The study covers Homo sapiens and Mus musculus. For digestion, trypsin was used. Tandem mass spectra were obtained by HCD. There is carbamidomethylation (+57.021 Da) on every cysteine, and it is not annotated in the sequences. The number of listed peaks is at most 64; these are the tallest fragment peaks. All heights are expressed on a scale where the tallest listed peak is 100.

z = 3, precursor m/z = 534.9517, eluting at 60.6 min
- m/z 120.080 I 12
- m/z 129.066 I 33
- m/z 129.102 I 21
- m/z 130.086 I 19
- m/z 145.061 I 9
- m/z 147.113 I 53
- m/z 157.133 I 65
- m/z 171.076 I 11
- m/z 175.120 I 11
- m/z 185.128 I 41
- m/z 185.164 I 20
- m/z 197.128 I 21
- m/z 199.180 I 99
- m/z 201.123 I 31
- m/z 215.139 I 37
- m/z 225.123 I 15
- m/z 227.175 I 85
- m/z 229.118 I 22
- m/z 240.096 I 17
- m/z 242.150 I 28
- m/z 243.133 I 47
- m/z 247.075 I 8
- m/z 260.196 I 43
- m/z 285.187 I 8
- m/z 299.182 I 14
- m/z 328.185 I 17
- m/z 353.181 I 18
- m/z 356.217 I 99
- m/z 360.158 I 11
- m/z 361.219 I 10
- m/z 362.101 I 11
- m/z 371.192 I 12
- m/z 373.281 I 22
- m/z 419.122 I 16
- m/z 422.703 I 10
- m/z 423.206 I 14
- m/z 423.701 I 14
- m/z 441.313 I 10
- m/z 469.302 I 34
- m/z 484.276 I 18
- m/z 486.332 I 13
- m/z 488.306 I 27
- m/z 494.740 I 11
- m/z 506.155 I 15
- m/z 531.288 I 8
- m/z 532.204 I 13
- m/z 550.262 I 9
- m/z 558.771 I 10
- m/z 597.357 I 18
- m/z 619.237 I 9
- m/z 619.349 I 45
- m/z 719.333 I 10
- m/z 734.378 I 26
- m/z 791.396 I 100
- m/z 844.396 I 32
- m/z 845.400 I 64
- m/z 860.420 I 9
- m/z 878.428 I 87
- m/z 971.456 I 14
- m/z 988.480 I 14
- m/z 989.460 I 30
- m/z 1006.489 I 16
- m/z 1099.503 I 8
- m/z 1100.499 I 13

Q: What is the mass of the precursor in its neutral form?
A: 1601.833 Da. Working: subtract the proton mass 1.00728 from the m/z, then multiply by 3.

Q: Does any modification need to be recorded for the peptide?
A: No reportable modification.

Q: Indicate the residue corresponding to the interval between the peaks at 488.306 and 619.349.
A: Spacing 131.043 -> methionine (M), residue mass 131.040.

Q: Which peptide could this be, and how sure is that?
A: ILELQQSGDMDILK
P(correct): 0.99
Also possible: nothing close

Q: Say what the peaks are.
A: 791.396 [y7], 356.217 [b3], 199.180 [a2], 878.428 [y8], 227.175 [b2], 147.113 [y1], 243.133 [internal-LE], 619.349 [y5], 260.196 [y2], 215.139 [internal-LE-CO], 469.302 [b4], 201.123 [internal-DI-CO], 989.460 [y9-NH3], 242.150 [internal-LQ], 488.306 [y4], 734.378 [y6], 373.281 [y3], 229.118 [internal-DI], 129.102 [y1-H2O], 130.086 [y1-NH3], 353.181 [internal-ELQ-H2O], 484.276 [internal-LELQ], 597.357 [b5], 1006.489 [y9], 419.122 [internal-GDMD], 225.123 [internal-LE-H2O], 988.480 [y9-H2O], 371.192 [internal-ELQ], 362.101 [internal-DMD], 360.158 [internal-MDI], 494.740 [y9-H2O²⁺], 558.771 [y10-H2O²⁺], 860.420 [y8-H2O], 145.061 [internal-SG], 247.075 [internal-DM]

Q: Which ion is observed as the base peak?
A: Ion y7 is the peak at m/z 791.396: the last 7 residues (GDMDILK), charge 1+.

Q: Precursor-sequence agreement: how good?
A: Referenced to the computed m/z of 534.9518, the error is -0.1 ppm.